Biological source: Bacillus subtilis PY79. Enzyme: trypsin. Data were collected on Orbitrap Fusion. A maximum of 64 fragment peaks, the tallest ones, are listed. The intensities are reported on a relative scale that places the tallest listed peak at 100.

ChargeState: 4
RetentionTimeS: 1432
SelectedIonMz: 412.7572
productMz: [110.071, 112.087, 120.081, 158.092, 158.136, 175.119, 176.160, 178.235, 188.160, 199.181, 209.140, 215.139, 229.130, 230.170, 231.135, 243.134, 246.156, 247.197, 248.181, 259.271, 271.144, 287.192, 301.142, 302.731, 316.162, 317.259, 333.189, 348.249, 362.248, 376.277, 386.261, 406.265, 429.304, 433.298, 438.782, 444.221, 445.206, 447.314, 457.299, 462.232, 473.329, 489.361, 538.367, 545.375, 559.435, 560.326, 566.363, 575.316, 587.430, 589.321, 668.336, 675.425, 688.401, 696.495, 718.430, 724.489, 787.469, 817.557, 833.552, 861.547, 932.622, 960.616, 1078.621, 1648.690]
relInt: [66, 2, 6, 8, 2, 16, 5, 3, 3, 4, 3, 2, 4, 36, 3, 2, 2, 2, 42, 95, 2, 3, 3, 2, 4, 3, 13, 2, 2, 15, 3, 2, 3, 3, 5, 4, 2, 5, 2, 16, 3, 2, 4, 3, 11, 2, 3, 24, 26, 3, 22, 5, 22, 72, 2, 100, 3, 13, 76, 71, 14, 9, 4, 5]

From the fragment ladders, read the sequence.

With m/z 412.7572 and charge 4+, the precursor has a neutral mass of 1647.000 Da.

From the C-terminus, the y series, with water plus one proton (19.018) as its origin:
y1 175.119: +156.101 = R
y2 246.156: +71.037 = A
y3 333.189: +87.033 = S
y4 462.232: +129.043 = E
y5 575.316: +113.084 = L/I
y6 688.401: +113.085 = L/I
y7 787.469: +99.068 = V
Last y ion to MH+: 860.54 = a gap of unknown composition

b ladder, starting at 1.007 for a proton, read from the N-terminus:
b1 587.430: +586.423 = K(+229.16) with the terminal +229.16
b2 724.489: +137.059 = H
b3 861.547: +137.058 = H
b4 960.616: +99.069 = V

Assigned peptide (+229.16)-K(+229.16)HHVLLESAR, theoretical mass 1646.999 Da. The steps do not tell L from I, so the letters chosen there are not shown by the ladders.

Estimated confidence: 0.99
Fragment ions: 110.071 immonium H, 112.087 immonium R-NH3, 158.092 y1-NH3+, 175.119 y1+, 215.139 internal LE-CO, 229.130 y2-NH3+, 230.170 tag ion, 243.134 internal LE, 246.156 y2+, 316.162 y3-NH3+, 333.189 y3+, 444.221 y4-H2O+, 445.206 y4-NH3+, 462.232 y4+, 559.435 a1+, 575.316 y5+, 587.430 b1+, 688.401 y6+, 696.495 a2+, 724.489 b2+, 787.469 y7+, 833.552 a3+, 861.547 b3+, 932.622 a4+, 960.616 b4+